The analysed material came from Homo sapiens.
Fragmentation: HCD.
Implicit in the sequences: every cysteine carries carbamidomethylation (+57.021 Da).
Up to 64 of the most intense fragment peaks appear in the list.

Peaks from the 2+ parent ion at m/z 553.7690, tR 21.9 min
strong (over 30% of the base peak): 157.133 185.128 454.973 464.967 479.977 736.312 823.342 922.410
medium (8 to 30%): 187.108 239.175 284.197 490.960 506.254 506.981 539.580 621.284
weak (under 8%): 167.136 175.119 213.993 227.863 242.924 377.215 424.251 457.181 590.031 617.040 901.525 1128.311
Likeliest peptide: ALVSDDETTR
Confidence: 99%
Other contenders: none found
Elemental formula: C44H75N13O20 | Calculated mass: 1105.5251 Da | Error: -1.5 ppm | Explained intensity: 66% | Bonds covered: 7 of 9 | Source protein: Transport and Golgi organization protein 1 homolog (MIA3, Q5JRA6) | Protein positions: 285-294 | Taxon: Homo sapiens
Fragment ions:
175.119 → y1
377.215 → y3
506.254 → y4
621.284 → y5
736.312 → y6
823.342 → y7
922.410 → y8
185.128 → b2
284.197 → b3
157.133 → a2
187.108 → int. VS